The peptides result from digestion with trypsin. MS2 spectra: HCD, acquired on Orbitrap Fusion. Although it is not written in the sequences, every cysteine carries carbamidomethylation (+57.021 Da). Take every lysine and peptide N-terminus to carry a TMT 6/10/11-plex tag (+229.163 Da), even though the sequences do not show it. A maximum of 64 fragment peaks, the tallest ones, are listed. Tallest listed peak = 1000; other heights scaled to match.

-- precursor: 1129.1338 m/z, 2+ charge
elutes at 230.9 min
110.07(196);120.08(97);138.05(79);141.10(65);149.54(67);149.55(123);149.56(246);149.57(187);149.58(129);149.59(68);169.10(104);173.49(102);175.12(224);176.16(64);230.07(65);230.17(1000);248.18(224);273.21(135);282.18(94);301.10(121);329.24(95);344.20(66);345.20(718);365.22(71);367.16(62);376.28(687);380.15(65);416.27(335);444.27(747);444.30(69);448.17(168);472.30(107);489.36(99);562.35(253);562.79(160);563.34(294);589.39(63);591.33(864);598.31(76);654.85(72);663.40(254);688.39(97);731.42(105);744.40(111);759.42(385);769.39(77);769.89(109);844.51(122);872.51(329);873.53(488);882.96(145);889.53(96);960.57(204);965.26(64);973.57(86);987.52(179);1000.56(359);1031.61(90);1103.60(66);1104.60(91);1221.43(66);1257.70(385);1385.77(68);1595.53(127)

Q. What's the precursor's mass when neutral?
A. It comes to 2256.253 Da, via (m/z − 1.00728) × 2.

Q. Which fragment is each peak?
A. 376.28 -> y1, 562.35 -> y2, 663.40 -> y3, 873.53 -> y5, 960.57 -> y6, 1031.61 -> y7, 1257.70 -> y9, 1385.77 -> y10, 345.20 -> b1, 444.27 -> b2, 591.33 -> b3, 688.39 -> b4, 759.42 -> b5, 872.51 -> b6, 1000.56 -> b7, 416.27 -> a2, 563.34 -> a3, 844.51 -> a6, 141.10 -> internal PA-CO, 169.10 -> internal PA, 282.18 -> internal PAL, 344.20 -> internal VFP, 120.08 -> immonium F, 230.17 -> cleaved tag

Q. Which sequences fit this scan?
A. DVFPALQPEASPLTWK 0.99

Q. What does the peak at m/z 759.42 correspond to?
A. At m/z 759.42: b5, corresponding to the first 5 residues (DVFPA), charge 1+.

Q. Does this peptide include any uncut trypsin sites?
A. It has none.